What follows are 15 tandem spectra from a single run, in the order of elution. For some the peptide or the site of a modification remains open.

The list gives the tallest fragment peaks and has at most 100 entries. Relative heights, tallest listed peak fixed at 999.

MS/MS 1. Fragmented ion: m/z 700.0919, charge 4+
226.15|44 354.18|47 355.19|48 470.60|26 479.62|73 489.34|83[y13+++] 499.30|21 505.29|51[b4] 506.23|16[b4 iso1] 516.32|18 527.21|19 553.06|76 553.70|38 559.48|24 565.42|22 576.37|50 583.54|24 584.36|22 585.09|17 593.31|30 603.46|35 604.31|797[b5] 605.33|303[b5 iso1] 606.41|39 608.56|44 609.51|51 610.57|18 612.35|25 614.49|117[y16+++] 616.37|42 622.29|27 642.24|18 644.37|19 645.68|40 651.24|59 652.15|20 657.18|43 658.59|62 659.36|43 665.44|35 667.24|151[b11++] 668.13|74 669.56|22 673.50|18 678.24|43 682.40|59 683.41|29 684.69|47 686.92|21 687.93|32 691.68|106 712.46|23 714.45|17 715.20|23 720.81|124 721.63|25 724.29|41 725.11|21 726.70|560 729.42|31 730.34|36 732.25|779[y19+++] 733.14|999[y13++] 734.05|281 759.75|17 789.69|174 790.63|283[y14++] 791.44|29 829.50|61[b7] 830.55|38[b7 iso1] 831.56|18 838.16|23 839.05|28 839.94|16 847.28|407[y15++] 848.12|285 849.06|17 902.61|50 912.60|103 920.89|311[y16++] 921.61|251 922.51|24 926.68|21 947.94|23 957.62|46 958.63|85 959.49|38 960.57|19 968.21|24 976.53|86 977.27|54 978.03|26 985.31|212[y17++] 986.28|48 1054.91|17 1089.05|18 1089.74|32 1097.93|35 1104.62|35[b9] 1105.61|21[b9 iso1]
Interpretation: HGYFVPQQFNN(deam)PSNPEIHRQTTGK
How sure: 25%
Runners-up: HGYFVPQQFN(deam)NPSNPEIHRQTTGK (20%); HGYFVPQQFNNPSN(deam)PEIHRQTTGK (15%); HGYFVPQQFNNPSNPEIHRQ(deam)TTGK (10%)
Localization is not certain.

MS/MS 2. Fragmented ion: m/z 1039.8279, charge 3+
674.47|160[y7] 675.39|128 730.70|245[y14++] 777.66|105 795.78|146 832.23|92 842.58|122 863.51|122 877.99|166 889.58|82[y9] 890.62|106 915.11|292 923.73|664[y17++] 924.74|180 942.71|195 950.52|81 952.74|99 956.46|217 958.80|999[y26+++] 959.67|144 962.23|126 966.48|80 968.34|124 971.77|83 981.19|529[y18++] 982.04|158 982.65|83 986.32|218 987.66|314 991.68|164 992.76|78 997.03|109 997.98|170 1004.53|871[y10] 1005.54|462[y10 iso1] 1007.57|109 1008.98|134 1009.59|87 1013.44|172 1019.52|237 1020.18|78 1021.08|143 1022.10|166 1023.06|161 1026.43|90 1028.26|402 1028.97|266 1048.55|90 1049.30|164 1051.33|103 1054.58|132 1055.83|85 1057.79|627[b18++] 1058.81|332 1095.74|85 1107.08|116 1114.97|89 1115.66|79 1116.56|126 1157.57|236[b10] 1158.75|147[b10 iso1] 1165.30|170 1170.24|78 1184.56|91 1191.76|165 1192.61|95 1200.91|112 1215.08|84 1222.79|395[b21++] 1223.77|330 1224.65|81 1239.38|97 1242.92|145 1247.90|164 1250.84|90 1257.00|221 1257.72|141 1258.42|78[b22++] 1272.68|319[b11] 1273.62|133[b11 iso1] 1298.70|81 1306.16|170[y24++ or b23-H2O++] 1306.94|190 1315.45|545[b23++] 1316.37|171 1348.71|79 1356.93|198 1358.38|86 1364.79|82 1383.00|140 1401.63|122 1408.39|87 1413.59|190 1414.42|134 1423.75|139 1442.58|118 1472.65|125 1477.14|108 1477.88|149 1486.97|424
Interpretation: EDVYVLAHDDDRTERLADN(deam)TNANTIGAK
How sure: 30%
Runners-up: EDVYVLAHDDDRTERLADNTN(deam)ANTIGAK (20%); EDVYVLAHDDDRTERLADNTNAN(deam)TIGAK (10%)
Localization is not certain.

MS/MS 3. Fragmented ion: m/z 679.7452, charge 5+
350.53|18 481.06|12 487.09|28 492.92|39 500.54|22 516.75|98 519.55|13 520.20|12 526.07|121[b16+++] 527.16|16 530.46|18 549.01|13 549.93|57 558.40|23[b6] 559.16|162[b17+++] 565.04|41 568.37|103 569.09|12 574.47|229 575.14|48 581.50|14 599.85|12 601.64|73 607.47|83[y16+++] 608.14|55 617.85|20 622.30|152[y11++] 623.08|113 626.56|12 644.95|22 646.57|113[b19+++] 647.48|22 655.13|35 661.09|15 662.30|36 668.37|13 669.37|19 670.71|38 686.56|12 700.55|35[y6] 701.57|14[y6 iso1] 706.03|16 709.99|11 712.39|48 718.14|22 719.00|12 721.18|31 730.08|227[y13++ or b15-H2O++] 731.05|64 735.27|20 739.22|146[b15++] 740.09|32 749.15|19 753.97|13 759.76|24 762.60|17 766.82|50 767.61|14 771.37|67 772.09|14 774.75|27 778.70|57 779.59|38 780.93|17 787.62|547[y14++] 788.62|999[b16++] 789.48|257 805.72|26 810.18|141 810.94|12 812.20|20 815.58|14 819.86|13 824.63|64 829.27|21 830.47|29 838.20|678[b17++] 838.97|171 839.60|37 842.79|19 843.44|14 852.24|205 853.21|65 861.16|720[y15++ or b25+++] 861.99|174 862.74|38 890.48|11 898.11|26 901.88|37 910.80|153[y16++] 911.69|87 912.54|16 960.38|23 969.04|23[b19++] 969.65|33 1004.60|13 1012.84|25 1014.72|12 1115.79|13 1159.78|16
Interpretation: TGGVQN(deam)GITRHEGPAVVFDSQDEALDGIINRK
How sure: 75%
Runners-up: TGGVQ(deam)NGITRHEGPAVVFDSQDEALDGIINRK (15%)
Localization is not certain.

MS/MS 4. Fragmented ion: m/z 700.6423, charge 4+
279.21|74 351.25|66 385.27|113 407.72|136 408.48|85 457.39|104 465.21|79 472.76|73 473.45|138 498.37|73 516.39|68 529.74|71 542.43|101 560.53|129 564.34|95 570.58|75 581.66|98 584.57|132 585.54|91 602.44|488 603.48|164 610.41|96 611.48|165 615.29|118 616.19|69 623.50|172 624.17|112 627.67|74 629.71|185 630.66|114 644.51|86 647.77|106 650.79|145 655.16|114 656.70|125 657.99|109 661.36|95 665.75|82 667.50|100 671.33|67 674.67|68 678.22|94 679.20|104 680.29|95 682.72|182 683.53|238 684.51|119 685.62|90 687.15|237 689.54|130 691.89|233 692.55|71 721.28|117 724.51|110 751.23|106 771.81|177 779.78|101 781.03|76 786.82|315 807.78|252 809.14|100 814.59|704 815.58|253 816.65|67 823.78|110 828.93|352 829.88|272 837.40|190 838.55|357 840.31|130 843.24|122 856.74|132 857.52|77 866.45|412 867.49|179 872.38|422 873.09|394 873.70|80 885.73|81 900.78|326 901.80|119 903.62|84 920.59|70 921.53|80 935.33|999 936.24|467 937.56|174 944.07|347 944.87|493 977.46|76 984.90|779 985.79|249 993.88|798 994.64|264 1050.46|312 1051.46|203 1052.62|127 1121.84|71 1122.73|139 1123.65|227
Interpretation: unassigned

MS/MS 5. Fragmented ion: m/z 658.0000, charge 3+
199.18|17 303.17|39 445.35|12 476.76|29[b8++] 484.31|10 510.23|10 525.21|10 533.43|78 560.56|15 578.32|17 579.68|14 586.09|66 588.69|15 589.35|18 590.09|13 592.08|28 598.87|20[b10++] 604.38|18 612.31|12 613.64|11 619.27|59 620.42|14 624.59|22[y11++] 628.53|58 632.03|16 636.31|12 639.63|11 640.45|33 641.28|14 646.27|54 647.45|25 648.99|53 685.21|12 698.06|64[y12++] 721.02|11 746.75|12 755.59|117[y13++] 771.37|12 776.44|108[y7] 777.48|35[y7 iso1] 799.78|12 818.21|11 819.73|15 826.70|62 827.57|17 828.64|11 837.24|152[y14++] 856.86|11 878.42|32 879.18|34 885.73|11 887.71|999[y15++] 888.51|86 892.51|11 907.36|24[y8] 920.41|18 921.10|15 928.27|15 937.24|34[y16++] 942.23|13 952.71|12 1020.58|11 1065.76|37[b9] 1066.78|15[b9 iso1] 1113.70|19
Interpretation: VVTYDFARLMDGATE(cam)VK
How sure: 40%
Runners-up: VVTYDFARLMD(cam)GATEVK (25%); VVTYDFARLMDGATEVK(cam) (5%)
Localization is not certain.

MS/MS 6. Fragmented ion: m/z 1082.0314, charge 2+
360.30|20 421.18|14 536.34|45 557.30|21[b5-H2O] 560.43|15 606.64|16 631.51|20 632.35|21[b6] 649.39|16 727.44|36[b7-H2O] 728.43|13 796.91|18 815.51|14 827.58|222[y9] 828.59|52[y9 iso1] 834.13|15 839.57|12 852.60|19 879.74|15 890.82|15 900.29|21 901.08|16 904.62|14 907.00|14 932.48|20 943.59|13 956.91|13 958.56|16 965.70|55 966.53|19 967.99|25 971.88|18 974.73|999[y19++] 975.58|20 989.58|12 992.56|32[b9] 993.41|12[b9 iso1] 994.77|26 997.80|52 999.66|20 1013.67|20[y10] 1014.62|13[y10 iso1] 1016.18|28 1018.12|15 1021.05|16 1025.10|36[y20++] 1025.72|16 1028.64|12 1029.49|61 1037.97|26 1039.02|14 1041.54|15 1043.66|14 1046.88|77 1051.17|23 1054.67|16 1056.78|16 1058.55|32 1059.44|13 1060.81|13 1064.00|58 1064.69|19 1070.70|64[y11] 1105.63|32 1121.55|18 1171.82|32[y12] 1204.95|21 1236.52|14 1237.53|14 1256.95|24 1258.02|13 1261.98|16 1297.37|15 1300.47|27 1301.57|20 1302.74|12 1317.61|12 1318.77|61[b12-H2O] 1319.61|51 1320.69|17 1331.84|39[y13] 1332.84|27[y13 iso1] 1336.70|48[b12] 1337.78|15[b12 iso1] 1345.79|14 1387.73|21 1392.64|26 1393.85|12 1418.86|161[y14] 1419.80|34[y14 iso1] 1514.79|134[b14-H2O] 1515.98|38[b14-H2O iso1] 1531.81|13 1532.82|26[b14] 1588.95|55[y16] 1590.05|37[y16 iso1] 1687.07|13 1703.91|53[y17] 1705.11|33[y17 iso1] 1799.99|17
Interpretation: NTPFN(deam)GISC(cam)TGWPVATIAAGK
How sure: 98%
Runners-up: none
Formula: C96H147N25O30S
Calculated mass: 2162.0466 Da
Share of listed intensity explained: 60%
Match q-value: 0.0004
Stretches of unproven order: P3-F4, P13-V14, A15-K21

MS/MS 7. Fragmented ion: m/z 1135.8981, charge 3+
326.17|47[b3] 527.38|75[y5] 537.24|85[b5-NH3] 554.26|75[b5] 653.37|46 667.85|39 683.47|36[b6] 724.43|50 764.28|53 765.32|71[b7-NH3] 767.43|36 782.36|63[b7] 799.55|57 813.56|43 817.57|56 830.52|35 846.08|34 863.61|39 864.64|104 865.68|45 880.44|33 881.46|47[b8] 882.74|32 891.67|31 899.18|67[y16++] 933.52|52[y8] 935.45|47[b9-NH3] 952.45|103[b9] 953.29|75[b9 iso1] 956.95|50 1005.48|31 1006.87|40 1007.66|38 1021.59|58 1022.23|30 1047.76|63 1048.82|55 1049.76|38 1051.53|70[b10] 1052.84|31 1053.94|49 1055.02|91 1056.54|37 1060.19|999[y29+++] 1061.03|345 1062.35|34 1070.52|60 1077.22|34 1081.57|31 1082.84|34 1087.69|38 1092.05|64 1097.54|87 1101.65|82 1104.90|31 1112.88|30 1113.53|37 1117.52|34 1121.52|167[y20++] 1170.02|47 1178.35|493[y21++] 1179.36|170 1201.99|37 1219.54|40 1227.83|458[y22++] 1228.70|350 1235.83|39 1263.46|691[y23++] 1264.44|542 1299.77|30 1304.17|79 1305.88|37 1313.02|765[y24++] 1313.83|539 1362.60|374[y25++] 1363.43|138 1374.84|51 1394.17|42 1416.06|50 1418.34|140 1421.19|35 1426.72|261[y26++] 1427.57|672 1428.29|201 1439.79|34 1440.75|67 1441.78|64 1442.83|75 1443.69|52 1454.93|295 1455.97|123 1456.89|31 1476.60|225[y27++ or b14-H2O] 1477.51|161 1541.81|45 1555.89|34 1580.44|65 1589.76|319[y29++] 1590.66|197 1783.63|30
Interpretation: NNPEVEVVAVNDLTDANMLAHLLQYDSVHGK
How sure: 99%
Runners-up: none
Formula: C147H233N41O50S
Calculated mass: 3404.6671 Da
Share of listed intensity explained: 45%
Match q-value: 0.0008
Specificity: one end was not made by the enzyme
Stretches of unproven order: E4-V5, D12-D15, A16-L23, Q24-D26, S27-K31

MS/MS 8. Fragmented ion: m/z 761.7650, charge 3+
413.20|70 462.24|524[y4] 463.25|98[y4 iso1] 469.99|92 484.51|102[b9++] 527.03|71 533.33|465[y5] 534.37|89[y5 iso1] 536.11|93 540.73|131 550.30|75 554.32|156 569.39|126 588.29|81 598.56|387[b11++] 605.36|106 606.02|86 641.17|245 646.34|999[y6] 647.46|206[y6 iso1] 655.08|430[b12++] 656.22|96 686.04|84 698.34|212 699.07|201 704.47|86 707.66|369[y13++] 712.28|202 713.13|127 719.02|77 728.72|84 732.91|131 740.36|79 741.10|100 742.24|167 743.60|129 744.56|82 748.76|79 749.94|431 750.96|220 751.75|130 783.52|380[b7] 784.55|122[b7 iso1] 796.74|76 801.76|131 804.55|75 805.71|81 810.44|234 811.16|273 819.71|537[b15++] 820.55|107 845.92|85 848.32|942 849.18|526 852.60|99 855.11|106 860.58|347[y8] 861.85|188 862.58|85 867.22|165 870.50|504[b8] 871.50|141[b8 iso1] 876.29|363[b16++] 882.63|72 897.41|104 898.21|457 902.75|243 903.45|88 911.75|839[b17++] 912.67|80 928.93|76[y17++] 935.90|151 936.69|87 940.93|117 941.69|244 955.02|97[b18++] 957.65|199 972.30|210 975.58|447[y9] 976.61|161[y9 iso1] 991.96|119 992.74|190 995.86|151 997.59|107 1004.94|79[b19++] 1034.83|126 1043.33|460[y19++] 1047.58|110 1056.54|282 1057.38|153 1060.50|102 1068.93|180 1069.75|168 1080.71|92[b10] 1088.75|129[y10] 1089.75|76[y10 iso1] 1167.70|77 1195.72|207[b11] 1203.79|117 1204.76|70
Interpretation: VVDLRTVSPLDIDTIIASVEK
How sure: 99%
Runners-up: none
Formula: C101H175N25O34
Calculated mass: 2282.2733 Da
Share of listed intensity explained: 44%
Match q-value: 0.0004
Specificity: one end was not made by the enzyme
Stretches of unproven order: D3-L4, R5-V7, T14-I15, E20-K21

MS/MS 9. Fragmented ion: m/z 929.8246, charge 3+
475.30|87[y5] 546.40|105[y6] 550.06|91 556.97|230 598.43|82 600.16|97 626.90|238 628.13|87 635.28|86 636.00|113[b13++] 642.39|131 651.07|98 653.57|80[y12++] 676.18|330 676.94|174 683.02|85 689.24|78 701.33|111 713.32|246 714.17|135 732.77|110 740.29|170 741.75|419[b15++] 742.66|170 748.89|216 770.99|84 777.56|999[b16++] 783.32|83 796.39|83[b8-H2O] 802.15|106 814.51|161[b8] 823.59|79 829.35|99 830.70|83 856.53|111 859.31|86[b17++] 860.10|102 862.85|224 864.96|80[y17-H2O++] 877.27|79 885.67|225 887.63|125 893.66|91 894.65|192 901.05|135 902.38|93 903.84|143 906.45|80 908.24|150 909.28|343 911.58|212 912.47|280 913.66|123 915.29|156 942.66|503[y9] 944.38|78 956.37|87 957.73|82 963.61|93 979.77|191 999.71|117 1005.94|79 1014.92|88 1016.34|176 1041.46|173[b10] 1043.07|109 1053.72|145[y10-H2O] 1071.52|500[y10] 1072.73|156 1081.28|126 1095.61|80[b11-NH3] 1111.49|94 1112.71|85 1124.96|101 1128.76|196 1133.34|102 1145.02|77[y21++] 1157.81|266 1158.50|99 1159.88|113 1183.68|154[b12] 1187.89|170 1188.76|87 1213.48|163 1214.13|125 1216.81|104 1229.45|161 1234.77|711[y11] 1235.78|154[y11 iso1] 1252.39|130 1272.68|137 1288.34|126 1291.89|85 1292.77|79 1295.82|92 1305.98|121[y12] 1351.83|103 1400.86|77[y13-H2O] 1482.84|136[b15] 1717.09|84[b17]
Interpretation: GLAGLSEE(cam)QVAASVIAYEPIWAIGTGK
How sure: 50%
Runners-up: GLAGLSE(cam)EQVAASVIAYEPIWAIGTGK (20%)
Localization is not certain.

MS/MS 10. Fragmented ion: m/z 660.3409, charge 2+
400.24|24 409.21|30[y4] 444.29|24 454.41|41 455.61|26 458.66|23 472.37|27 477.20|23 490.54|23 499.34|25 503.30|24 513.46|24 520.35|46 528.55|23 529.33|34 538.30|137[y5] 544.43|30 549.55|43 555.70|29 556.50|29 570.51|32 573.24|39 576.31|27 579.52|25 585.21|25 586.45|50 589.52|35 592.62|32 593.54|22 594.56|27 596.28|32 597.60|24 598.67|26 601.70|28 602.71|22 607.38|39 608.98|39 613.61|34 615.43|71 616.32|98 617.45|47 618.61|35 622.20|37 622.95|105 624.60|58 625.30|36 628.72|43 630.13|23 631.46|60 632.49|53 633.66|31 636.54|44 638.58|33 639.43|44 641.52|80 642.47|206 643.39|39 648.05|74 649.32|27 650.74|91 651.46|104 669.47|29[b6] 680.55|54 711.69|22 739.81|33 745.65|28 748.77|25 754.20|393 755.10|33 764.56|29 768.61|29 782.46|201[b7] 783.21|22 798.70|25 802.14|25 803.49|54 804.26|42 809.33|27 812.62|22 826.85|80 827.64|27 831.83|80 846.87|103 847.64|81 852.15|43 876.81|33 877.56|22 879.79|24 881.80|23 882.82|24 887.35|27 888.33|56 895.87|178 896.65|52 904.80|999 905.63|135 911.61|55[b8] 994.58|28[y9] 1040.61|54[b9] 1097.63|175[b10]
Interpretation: IVLDDLIEEGFG
How sure: 90%
Runners-up: none
Formula: C60H94N12O21
Calculated mass: 1318.6656 Da
Share of listed intensity explained: 12%
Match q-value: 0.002
Specificity: one end was not made by the enzyme
Stretches of unproven order: I1-L3, D4-L6, F11-G12

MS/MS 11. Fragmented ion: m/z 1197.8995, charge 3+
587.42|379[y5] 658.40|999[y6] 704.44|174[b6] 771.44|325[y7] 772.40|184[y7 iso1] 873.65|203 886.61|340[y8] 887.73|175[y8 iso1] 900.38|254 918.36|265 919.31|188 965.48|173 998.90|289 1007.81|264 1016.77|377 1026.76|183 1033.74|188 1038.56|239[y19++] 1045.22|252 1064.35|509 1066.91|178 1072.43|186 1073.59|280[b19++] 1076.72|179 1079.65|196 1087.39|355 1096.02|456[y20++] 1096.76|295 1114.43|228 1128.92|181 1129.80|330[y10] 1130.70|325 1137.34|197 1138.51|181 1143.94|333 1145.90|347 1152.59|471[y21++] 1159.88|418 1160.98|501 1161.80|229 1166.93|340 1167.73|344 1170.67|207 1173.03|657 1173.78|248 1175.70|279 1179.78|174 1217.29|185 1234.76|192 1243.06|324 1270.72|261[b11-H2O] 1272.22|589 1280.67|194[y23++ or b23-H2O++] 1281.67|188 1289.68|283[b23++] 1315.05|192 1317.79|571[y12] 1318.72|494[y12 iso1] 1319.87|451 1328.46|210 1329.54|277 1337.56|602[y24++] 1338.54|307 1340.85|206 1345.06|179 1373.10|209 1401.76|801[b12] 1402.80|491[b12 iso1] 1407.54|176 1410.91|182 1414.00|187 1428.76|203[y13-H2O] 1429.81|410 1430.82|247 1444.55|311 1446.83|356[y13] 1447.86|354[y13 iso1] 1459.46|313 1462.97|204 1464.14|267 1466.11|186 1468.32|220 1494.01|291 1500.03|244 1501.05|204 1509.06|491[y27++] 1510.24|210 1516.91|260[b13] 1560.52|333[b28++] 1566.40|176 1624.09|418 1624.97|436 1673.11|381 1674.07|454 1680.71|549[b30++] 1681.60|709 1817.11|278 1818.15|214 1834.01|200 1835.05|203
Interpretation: M(ox)SDLLQDVNQQLDQ(deam)TANTLESTDQDIANQIRG
How sure: 50%
Runners-up: M(ox)SDLLQDVNQQLDQTAN(deam)TLESTDQDIANQIRG (30%); M(ox)SDLLQDVNQQLDQTANTLESTDQ(deam)DIANQIRG (10%)
Localization is not certain.

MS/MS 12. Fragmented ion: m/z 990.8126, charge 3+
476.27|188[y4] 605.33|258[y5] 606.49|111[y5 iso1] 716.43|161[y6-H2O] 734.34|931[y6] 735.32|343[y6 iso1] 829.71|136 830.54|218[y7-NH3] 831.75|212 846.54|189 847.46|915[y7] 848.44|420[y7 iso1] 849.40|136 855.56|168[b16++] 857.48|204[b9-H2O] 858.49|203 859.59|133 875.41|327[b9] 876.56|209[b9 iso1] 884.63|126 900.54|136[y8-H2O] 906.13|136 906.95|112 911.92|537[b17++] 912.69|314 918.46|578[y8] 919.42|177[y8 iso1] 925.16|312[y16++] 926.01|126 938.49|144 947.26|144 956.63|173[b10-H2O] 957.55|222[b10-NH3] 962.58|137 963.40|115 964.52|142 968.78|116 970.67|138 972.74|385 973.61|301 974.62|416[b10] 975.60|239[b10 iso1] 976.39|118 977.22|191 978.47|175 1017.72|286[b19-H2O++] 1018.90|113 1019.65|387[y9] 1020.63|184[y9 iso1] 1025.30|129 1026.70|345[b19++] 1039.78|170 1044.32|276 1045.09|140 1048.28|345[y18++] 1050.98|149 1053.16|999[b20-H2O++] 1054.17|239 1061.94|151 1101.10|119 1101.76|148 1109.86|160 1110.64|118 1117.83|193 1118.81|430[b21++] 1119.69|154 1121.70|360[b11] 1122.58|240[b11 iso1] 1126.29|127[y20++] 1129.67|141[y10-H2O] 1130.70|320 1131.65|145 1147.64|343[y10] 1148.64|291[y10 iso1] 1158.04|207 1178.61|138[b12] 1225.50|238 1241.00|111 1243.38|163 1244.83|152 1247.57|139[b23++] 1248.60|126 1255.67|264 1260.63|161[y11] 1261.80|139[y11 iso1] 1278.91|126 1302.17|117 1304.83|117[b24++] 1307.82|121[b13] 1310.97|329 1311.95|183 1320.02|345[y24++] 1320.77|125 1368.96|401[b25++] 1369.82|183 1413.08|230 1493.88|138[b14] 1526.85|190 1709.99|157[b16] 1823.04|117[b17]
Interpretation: AFIN(deam)GNTGVVFGEWSEIQTAIEENQSK selected as M+1
How sure: 90%
Runners-up: none
Formula: C131H197N33O46
Calculated mass: 2968.4090 Da
Share of listed intensity explained: 59%
Stretches of unproven order: A1-I3, N4-T7, G8-V9, S15-E16, S26-K27

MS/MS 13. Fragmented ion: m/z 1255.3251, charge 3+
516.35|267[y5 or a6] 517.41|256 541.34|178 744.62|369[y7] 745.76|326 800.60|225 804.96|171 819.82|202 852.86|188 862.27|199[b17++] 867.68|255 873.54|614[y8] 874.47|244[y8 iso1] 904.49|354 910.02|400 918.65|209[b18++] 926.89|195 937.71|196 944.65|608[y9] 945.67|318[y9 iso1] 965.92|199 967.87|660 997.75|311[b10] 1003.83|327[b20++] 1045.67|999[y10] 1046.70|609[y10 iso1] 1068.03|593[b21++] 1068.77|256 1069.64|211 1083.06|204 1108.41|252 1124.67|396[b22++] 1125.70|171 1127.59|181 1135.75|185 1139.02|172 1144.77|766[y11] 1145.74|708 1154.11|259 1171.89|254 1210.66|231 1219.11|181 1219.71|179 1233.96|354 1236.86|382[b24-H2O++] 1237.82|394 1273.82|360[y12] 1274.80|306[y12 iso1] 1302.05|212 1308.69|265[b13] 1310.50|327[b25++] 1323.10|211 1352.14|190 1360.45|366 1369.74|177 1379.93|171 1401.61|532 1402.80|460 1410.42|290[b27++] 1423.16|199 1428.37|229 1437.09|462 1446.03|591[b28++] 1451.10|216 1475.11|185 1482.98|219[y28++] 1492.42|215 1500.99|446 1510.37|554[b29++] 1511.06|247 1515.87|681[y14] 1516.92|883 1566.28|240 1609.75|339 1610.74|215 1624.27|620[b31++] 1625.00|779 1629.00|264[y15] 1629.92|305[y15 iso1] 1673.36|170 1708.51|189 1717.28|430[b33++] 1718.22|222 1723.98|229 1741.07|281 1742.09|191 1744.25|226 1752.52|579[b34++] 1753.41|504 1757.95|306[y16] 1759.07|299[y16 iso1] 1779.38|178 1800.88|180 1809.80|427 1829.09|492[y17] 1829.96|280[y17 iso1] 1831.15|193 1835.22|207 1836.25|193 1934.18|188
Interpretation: LNGGAMRVPTPN(deam)VSLVDLVAELNQEVTAEEVNAALK selected as M+1
How sure: 30%
Runners-up: LN(deam)GGAMRVPTPNVSLVDLVAELN(deam)QEVTAEEVNAALK (15%); LN(deam)GGAMRVPTPNVSLVDLVAELNQ(deam)EVTAEEVNAALK (10%); LN(deam)GGAMRVPTPN(deam)VSLVDLVAELNQEVTAEEVNAALK (5%)

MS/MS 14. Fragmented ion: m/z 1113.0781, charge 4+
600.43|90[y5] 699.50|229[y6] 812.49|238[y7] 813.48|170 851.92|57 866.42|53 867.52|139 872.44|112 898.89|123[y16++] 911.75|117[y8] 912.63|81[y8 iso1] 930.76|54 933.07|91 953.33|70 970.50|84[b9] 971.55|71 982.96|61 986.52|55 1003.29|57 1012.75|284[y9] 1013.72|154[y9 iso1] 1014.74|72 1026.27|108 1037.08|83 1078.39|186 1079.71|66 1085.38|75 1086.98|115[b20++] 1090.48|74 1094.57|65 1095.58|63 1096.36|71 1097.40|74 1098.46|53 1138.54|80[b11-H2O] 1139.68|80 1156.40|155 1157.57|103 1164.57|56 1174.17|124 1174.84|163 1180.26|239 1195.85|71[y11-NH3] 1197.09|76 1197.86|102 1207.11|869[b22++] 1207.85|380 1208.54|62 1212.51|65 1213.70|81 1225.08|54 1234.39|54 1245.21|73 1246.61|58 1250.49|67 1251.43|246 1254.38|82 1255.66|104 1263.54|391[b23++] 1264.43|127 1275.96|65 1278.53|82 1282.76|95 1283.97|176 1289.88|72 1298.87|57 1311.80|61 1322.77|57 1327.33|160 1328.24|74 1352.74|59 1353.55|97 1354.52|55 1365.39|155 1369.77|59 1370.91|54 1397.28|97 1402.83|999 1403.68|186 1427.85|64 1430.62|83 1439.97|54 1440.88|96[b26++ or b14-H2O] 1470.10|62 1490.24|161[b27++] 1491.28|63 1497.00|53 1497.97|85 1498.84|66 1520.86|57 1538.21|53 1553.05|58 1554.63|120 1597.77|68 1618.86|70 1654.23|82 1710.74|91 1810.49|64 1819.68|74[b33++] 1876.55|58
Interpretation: PETIDQTNASVSQSQQ(deam)DLIDQLLKPEVQ(deam)ESLTVLVDQLPK
How sure: 15%
Runners-up: PETIDQTNASVSQSQ(deam)QDLIDQLLKPEVQ(deam)ESLTVLVDQLPK (15%); PETIDQTNASVSQSQ(deam)QDLIDQLLKPEVQESLTVLVDQLPK selected as M+1 (10%); PETIDQTNASVSQ(deam)SQQDLIDQLLKPEVQ(deam)ESLTVLVDQLPK (10%)

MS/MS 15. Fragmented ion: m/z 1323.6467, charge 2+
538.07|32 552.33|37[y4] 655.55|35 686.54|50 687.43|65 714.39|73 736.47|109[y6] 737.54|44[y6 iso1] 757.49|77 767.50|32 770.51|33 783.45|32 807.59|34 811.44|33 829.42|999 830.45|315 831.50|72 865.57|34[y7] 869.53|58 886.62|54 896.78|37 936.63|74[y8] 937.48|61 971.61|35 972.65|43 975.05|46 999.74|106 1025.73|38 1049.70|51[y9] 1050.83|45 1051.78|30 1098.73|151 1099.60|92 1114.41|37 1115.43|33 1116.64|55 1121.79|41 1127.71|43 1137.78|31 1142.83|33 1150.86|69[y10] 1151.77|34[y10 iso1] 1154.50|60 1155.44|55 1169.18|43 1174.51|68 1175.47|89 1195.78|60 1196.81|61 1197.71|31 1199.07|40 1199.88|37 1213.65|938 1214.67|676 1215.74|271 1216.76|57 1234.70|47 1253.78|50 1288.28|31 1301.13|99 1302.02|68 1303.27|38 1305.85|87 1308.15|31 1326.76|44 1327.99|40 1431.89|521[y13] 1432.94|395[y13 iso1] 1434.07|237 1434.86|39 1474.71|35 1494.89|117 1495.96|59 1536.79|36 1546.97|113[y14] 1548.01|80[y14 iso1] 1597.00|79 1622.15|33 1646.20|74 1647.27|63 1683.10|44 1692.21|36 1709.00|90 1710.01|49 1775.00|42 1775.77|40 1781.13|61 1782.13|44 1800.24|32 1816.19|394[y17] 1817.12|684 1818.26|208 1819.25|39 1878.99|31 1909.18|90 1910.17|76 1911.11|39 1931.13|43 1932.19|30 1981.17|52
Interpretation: (+26)-EERM(ox)ENGIVDLPATLAEALEEFK
How sure: 25%
Runners-up: none

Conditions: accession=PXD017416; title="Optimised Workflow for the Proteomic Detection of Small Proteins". Species sampled: Bacillus subtilis subsp. subtilis str. 168. Sample details: strain: 168 trp+; material: cells (intracellular proteins); extract: Lys-C digest; method: LTQ Orbitrap Elite, CID. The spectra were recorded with CID fragmentation. Low-resolution MS/MS; allow 0.5 m/z on fragment masses.